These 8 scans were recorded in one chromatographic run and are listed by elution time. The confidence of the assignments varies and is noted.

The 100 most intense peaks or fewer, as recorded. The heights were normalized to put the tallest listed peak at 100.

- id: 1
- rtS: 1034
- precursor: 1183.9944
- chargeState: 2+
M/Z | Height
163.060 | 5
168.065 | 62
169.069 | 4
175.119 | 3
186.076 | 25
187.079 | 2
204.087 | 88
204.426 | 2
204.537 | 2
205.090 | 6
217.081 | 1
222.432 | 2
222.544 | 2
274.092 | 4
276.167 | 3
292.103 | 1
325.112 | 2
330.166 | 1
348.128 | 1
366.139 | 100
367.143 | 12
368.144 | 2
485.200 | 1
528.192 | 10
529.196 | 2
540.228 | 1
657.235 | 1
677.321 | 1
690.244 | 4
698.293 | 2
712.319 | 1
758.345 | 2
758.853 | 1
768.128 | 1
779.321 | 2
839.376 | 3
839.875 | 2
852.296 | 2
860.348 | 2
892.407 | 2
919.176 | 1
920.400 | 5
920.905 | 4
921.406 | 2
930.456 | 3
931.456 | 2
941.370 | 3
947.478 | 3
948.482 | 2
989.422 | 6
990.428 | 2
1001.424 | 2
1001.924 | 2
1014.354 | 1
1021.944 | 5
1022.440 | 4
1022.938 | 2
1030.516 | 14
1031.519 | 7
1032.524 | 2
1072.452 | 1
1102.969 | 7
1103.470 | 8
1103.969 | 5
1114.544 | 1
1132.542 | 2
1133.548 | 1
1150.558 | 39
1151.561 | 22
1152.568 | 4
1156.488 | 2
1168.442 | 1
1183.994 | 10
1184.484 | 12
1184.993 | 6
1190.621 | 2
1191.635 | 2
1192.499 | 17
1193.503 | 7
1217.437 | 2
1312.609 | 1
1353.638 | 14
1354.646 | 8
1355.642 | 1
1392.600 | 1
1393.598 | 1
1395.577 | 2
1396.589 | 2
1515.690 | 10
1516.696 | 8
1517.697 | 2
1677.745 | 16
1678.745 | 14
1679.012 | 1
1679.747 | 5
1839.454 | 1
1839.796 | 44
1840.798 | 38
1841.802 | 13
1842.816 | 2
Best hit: SELVNETR carrying about 1420 Da of N-glycan of unsettled composition (confidence 0.90)
Observed mass: 2365.974 Da
Matched peaks:
mz,ion
168.065,oxonium HexNAc-2H2O
169.069,oxonium HexNAc-2H2O 13C
175.119,y(1)
186.076,oxonium HexNAc-H2O
187.079,oxonium HexNAc-H2O 13C
204.087,oxonium HexNAc
205.090,oxonium HexNAc 13C
217.081,b(2)
276.167,y(2)
330.166,b(3)
366.139,oxonium HexHexNAc
367.143,oxonium HexHexNAc 13C
368.144,oxonium HexHexNAc 13C2
528.192,oxonium Hex2HexNAc
529.196,oxonium Hex2HexNAc 13C
677.321,Y2^2
758.345,Y3^2
758.853,Y3^2 13C
839.376,Y4^2
839.875,Y4^2 13C
920.400,Y5^2
920.905,Y5^2 13C
921.406,Y5^2 13C2
947.478,Y0
948.482,Y0 13C
1150.558,Y1
1151.561,Y1 13C
1152.568,Y1 13C2
1183.994,parent^2
1353.638,Y2
1354.646,Y2 13C
1355.642,Y2 13C2
1515.690,Y3
1516.696,Y3 13C
1517.697,Y3 13C2
1677.745,Y4
1678.745,Y4 13C
1679.747,Y4 13C2
1839.796,Y5
1840.798,Y5 13C
1841.802,Y5 13C2
1842.816,Y5 13C3

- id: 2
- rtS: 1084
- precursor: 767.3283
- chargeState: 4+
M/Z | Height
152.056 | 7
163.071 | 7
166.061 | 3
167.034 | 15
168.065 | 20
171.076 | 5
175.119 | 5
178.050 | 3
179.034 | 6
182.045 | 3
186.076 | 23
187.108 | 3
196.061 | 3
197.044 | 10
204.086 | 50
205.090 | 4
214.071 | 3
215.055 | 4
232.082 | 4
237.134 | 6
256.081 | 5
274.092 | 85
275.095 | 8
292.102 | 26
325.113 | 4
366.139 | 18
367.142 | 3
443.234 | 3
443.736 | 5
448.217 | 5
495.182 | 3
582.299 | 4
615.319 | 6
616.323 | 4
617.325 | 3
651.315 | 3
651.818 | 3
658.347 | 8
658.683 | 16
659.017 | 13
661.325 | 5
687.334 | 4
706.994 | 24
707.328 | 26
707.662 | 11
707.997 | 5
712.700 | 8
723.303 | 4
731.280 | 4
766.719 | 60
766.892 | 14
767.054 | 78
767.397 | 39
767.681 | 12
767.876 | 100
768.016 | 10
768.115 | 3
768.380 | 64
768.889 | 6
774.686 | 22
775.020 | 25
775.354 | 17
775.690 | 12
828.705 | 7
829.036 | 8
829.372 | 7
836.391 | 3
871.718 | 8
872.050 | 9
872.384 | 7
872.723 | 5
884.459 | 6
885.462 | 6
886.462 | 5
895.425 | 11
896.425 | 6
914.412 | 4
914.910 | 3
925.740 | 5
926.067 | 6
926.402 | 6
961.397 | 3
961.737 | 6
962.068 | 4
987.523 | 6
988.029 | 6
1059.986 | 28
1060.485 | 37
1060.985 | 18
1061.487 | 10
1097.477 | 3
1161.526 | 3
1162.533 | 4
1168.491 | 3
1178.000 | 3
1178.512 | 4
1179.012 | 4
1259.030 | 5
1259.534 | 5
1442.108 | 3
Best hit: VHENENIGTTEPGEHQEAK + O-linked sugar of composition HexNAc1Hex1NeuAc2 (+947.323 Da) (site open) (confidence 0.90)
Observed mass: 3065.284 Da
Matched peaks:
mz,ion
168.065,oxonium HexNAc-2H2O
186.076,oxonium HexNAc-H2O
204.086,oxonium HexNAc
205.090,oxonium HexNAc 13C
237.134,b(2)
274.092,oxonium NeuAc-H2O
275.095,oxonium NeuAc-H2O 13C
292.102,oxonium NeuAc
366.139,oxonium HexHexNAc
367.142,oxonium HexHexNAc 13C
448.217,y(8)^2
706.994,Y0^3
707.328,Y0^3 13C
707.662,Y0^3 13C2
707.997,Y0^3 13C3
723.303,b(6)
774.686,Y1^3
775.020,Y1^3 13C
775.354,Y1^3 13C2
775.690,Y1^3 13C3
836.391,b(7)
895.425,y(8)
896.425,y(8) 13C
1059.986,Y0^2
1060.485,Y0^2 13C
1060.985,Y0^2 13C2
1061.487,Y0^2 13C3
1161.526,Y1^2

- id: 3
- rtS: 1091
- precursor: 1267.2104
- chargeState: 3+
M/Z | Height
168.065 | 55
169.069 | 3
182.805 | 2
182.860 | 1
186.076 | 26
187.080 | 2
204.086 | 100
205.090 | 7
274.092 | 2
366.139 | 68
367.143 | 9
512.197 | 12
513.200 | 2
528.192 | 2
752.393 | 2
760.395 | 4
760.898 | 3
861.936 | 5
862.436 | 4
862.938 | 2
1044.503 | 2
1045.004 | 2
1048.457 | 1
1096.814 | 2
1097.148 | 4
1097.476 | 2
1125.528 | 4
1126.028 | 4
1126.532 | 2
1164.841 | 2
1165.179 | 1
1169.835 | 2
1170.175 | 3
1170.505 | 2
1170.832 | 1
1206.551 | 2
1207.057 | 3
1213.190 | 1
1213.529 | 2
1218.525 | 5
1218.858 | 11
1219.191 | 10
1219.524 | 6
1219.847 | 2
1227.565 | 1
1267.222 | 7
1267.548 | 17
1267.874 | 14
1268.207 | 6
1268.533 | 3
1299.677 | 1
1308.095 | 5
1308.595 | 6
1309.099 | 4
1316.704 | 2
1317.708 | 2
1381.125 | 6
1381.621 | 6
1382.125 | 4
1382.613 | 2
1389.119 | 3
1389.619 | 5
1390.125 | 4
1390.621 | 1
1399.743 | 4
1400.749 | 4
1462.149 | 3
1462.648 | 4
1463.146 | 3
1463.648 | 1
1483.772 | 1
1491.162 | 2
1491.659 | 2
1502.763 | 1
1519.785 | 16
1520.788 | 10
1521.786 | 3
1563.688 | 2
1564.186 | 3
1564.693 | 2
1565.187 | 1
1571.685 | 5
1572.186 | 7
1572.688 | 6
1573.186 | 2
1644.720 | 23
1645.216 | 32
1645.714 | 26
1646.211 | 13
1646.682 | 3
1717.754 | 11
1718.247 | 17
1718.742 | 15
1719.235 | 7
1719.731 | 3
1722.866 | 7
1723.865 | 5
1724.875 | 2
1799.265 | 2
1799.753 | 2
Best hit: no peptide assigned
Observed mass: 3798.609 Da

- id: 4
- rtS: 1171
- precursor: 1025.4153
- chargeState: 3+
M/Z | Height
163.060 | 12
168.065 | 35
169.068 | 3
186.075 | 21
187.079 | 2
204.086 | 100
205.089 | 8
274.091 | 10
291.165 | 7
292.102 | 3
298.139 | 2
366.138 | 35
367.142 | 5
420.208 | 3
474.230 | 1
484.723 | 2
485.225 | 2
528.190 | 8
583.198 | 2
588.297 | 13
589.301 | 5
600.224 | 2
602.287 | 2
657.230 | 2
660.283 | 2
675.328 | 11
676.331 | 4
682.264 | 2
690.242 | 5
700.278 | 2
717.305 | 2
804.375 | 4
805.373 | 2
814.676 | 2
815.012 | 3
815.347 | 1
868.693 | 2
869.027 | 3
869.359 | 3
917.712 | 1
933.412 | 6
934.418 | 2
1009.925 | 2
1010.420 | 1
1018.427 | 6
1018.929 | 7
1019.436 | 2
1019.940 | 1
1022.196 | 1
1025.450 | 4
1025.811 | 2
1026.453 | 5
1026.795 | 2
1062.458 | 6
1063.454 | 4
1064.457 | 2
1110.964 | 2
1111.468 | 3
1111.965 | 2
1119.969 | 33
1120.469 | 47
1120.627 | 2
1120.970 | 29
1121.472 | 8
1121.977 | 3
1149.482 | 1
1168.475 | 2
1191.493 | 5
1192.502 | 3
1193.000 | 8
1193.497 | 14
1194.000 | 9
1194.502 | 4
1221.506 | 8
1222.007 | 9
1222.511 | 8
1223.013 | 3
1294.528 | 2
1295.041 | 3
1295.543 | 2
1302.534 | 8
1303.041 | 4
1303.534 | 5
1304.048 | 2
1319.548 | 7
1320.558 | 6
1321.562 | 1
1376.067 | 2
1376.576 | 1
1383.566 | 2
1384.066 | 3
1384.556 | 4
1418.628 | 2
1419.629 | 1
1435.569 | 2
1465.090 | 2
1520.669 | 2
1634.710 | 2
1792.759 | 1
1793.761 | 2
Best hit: ENGTDTVQEEEESPAEGSK plus an N-glycan near 1038 Da; its composition is open (confidence 0.90)
Observed mass: 3073.224 Da
Matched peaks:
mz,ion
168.065,oxonium HexNAc-2H2O
169.068,oxonium HexNAc-2H2O 13C
186.075,oxonium HexNAc-H2O
187.079,oxonium HexNAc-H2O 13C
204.086,oxonium HexNAc
205.089,oxonium HexNAc 13C
291.165,y(3)
298.139,PAE internal
366.138,oxonium HexHexNAc
367.142,oxonium HexHexNAc 13C
420.208,y(4)
528.190,oxonium Hex2HexNAc
588.297,y(6)
589.301,y(6) 13C
600.224,b(6)-18
660.283,y(12)^2
675.328,y(7)
676.331,y(7) 13C
700.278,b(7)-17
717.305,b(7)
804.375,y(8)
805.373,y(8) 13C
814.676,Y2^3
815.012,Y2^3 13C
815.347,Y2^3 13C2
868.693,Y3^3
869.027,Y3^3 13C
869.359,Y3^3 13C2
933.412,y(9)
934.418,y(9) 13C
1018.427,Y0^2
1018.929,Y0^2 13C
1019.436,Y0^2 13C2
1019.940,Y0^2 13C3
1062.458,y(10)
1063.454,y(10) 13C
1064.457,y(10) 13C2
1119.969,Y1^2
1120.469,Y1^2 13C
1120.970,Y1^2 13C2
1121.472,Y1^2 13C3
1191.493,y(11)
1192.502,y(11) 13C
1193.000,Y1+Fuc^2
1193.497,Y1+Fuc^2 13C
1194.000,Y1+Fuc^2 13C2
1194.502,Y1+Fuc^2 13C3
1221.506,Y2^2
1222.007,Y2^2 13C
1222.511,Y2^2 13C2
1223.013,Y2^2 13C3
1294.528,Y2+Fuc^2
1295.041,Y2+Fuc^2 13C
1295.543,Y2+Fuc^2 13C2
1302.534,y(12)-17
1303.534,y(12)-17 13C
1319.548,y(12)
1320.558,y(12) 13C
1321.562,y(12) 13C2
1383.566,Y4^2
1384.066,Y4^2 13C
1384.556,Y4^2 13C2
1418.628,y(13)
1419.629,y(13) 13C
1634.710,y(15)
1792.759,y(17)
1793.761,y(17) 13C

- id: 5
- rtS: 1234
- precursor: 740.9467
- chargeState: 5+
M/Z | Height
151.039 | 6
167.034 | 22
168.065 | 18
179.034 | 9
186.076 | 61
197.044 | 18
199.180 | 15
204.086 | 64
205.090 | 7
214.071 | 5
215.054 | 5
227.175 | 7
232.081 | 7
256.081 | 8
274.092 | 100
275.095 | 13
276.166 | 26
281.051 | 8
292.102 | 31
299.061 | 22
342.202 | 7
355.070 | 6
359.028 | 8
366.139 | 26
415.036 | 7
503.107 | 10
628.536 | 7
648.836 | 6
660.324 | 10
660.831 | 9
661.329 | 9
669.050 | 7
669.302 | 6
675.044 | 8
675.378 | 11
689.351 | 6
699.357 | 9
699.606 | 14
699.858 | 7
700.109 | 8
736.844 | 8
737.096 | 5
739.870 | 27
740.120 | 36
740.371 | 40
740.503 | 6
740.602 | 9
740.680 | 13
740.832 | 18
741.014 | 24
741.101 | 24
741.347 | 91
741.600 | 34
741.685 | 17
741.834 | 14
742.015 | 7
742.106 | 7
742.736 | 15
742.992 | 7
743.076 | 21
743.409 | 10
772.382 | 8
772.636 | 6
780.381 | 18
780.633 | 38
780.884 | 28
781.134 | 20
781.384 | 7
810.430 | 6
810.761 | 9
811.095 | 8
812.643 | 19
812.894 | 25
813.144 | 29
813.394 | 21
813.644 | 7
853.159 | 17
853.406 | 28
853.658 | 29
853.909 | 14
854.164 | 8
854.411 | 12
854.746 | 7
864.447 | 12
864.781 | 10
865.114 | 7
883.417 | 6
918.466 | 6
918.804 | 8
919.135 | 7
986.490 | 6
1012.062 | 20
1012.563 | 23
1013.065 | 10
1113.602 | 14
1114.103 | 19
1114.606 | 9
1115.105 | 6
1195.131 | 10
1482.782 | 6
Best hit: unknown
Observed mass: 3699.697 Da

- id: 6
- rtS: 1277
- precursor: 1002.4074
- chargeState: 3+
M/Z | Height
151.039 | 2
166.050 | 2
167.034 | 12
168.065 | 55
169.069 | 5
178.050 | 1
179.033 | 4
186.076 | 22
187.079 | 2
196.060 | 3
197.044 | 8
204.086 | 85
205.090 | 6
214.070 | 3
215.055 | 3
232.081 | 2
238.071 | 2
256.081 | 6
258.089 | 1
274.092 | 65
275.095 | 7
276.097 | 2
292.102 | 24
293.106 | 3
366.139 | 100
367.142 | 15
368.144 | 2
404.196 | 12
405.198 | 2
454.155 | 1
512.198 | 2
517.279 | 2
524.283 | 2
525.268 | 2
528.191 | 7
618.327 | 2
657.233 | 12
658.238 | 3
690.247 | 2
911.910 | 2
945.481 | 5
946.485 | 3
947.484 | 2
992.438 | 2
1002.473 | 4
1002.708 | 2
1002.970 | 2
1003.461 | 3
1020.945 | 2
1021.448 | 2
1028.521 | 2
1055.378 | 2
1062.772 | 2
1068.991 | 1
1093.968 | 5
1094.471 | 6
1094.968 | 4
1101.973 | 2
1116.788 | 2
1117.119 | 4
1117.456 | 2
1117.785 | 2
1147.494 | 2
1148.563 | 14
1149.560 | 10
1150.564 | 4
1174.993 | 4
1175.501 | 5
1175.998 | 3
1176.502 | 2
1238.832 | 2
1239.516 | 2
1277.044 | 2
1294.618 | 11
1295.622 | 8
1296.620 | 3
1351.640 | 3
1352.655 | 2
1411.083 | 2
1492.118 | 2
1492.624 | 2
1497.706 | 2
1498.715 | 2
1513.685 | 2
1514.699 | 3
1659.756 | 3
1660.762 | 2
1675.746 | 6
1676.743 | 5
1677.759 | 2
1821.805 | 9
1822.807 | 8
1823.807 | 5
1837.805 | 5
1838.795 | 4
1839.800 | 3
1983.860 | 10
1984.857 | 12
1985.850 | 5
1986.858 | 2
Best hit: GGN[Glycan:HexNAc4Hex5Fuc1NeuAc1]VTLPC[Carbamidomethyl]K (confidence 0.90)
Modified residues: an N-glycan of composition HexNAc4Hex5Fuc1NeuAc1 on N3 and carbamidomethylation on C8 | Formula: C118H197N17O70S | Calculated mass: 3004.2099 Da | Bonds covered: 3 of 8 | Observed mass: 3004.200 Da | Order not shown by the fragments: G1-V4, P7-K9
Matched peaks:
mz,ion
168.065,oxonium HexNAc-2H2O
169.069,oxonium HexNAc-2H2O 13C
186.076,oxonium HexNAc-H2O
187.079,oxonium HexNAc-H2O 13C
204.086,oxonium HexNAc
205.090,oxonium HexNAc 13C
258.089,PC[Carbamidomethyl] internal
274.092,oxonium NeuAc-H2O
275.095,oxonium NeuAc-H2O 13C
276.097,oxonium NeuAc-H2O 13C2
292.102,oxonium NeuAc
293.106,oxonium NeuAc 13C
366.139,oxonium HexHexNAc
367.142,oxonium HexHexNAc 13C
368.144,oxonium HexHexNAc 13C2
404.196,y(3)
405.198,y(3) 13C
512.198,oxonium HexHexNAcFuc
517.279,y(4)
524.283,b(6)-18
525.268,b(6)-17
528.191,oxonium Hex2HexNAc
618.327,y(5)
657.233,oxonium HexHexNAcNeuAc
658.238,oxonium HexHexNAcNeuAc 13C
945.481,Y0
946.485,Y0 13C
947.484,Y0 13C2
1148.563,Y1
1149.560,Y1 13C
1150.564,Y1 13C2
1294.618,Y1+Fuc
1295.622,Y1+Fuc 13C
1296.620,Y1+Fuc 13C2
1351.640,Y2
1352.655,Y2 13C
1497.706,Y2+Fuc
1498.715,Y2+Fuc 13C
1513.685,Y3
1514.699,Y3 13C
1675.746,Y4
1676.743,Y4 13C
1677.759,Y4 13C2
1837.805,Y5
1838.795,Y5 13C
1839.800,Y5 13C2

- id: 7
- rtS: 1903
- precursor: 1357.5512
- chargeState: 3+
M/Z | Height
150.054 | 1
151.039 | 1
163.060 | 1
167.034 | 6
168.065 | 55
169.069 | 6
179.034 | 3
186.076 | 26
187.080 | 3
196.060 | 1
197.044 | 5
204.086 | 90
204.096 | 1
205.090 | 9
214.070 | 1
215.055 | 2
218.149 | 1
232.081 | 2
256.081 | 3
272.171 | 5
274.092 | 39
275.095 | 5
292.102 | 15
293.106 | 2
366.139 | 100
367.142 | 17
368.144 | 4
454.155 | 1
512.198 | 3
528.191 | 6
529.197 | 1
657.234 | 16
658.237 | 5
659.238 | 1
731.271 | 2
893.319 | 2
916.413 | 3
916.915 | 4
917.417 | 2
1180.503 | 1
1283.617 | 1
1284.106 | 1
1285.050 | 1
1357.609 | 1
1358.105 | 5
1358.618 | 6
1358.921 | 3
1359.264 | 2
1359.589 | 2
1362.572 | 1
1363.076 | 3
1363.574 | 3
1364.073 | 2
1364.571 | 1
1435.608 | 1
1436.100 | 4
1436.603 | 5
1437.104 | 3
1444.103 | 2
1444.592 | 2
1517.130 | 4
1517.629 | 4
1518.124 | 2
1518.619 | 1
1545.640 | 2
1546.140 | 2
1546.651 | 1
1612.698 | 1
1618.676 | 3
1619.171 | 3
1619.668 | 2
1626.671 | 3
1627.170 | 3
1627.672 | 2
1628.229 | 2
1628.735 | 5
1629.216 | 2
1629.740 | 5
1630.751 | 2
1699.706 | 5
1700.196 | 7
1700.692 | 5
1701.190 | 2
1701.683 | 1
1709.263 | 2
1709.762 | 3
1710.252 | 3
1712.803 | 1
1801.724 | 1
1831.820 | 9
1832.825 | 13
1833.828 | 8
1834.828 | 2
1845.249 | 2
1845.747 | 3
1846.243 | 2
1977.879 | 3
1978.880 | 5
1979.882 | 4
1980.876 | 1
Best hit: not identified
Observed mass: 4069.632 Da

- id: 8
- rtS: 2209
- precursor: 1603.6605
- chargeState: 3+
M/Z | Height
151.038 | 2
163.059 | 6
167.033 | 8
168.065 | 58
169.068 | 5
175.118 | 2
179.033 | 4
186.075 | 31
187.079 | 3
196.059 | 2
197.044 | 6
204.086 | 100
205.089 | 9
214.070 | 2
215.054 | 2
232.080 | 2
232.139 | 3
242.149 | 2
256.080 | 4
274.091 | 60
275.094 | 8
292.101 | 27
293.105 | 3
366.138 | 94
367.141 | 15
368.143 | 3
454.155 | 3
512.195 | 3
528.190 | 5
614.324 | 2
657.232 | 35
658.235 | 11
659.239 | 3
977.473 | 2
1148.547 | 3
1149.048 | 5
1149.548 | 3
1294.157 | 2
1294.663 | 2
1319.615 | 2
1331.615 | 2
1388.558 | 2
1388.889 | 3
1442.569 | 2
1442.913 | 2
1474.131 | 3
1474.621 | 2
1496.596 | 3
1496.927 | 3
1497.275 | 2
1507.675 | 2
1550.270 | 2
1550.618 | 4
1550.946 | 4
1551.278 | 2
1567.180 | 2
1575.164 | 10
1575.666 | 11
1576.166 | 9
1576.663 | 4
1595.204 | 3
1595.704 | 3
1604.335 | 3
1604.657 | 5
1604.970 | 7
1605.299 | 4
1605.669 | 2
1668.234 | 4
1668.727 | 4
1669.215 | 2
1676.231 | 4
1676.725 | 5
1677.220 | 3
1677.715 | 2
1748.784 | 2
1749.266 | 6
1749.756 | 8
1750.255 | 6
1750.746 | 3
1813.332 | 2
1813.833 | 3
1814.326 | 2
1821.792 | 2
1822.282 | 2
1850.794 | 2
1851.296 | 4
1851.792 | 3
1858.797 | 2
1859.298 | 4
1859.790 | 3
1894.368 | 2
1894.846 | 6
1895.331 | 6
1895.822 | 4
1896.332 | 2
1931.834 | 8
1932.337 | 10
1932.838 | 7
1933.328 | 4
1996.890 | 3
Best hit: no reliable match
Observed mass: 4807.960 Da

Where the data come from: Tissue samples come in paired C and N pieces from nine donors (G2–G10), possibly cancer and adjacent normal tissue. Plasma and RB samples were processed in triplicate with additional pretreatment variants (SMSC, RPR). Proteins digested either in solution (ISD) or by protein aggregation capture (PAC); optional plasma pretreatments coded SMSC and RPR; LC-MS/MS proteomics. The peptides result from digestion with trypsin. Ion dissociation was performed by HCD.